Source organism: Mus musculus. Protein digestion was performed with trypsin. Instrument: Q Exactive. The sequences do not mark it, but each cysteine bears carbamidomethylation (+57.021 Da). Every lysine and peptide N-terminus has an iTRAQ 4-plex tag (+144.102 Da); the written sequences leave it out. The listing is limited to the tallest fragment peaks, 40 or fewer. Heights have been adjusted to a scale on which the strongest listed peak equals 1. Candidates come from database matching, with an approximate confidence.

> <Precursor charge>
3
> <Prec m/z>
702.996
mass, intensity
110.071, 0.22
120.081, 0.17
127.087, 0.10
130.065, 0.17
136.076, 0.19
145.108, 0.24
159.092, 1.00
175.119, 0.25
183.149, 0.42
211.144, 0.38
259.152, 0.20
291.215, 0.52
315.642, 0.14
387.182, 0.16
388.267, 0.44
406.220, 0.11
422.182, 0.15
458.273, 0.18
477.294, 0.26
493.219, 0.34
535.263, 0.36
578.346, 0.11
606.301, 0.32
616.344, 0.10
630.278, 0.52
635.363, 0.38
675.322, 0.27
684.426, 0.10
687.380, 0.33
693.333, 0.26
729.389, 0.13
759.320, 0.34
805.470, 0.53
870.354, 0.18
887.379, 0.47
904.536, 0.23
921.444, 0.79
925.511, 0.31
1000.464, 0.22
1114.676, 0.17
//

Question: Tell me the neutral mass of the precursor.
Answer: The m/z less the proton mass (1.00728), all multiplied by 3, is 2105.966 Da.

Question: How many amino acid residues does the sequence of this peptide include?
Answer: Length: 16 residues.

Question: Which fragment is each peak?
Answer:
* 175.119 = y1
* 422.182 = y3
* 493.219 = y4
* 630.278 = y5
* 315.642 = y5 2+
* 759.320 = y6
* 887.379 = y7
* 1000.464 = y8
* 259.152 = b1
* 406.220 = b2
* 535.263 = b3
* 606.301 = b4
* 693.333 = b5
* 921.444 = b7
* 870.354 = y7-NH3
* 675.322 = b5-H2O
* 110.071 = imm. H
* 120.081 = imm. F
* 159.092 = imm. W
* 145.108 = intact tag

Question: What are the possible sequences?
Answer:
- NFEASLDWLQEHACSR 99%

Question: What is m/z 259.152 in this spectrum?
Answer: The annotation at m/z 259.152 is b1, which stands for the first residue (N), charge 1+.

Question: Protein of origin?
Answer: Leucine--tRNA ligase, cytoplasmic (Lars1, Q8BMJ2), residues 562 to 577.